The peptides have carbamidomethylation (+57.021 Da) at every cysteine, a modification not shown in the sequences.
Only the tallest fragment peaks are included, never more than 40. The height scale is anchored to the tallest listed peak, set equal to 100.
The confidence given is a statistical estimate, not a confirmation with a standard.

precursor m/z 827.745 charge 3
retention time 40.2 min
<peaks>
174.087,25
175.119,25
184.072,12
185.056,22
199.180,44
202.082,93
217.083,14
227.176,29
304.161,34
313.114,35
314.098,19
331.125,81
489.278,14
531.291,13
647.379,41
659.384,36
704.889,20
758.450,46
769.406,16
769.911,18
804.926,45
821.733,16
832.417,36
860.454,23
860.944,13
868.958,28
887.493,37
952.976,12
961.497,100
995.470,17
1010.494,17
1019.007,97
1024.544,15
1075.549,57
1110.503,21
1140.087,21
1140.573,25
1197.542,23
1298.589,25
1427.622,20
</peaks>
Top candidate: NSELDGQQAEDRLHEVGITVNR as its M+1 isotope
Confidence: probable, 90%
Also possible: -
Share of listed intensity explained: 77%
Observed mass: 2480.213 Da (M+1 peak)
Fragment ions: a2 at 174.087 | y1 at 175.119 | b2-H2O at 184.072 | b2-NH3 at 185.056 | b2 at 202.082 | SE internal at 217.083 | b3-H2O at 313.114 | b3-NH3 at 314.098 | b3 at 331.125 | y4 at 489.278 | y11^2 at 647.379 | y6 at 659.384 | y12^2 at 704.889 | y7 at 758.450 | y13^2 at 769.406 | y13^2 M+1 at 769.911 | y14^2 at 804.926 | precursor-NH3^3 at 821.733 | y15-NH3^2 at 860.454 | y15^2 at 868.958 | y8 at 887.493 | y17-NH3^2 at 952.976 | y17^2 at 961.497 | y18-NH3^2 at 1010.494 | y18^2 at 1019.007 | y9 at 1024.544 | y19^2 at 1075.549 | y20^2 at 1140.087

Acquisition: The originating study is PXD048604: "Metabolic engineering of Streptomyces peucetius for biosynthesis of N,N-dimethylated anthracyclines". Sample from Streptomyces peucetius subsp. caesius. Enzymatic digestion was performed using trypsin. Peptides were fragmented with HCD and the spectra were recorded on Q Exactive HF.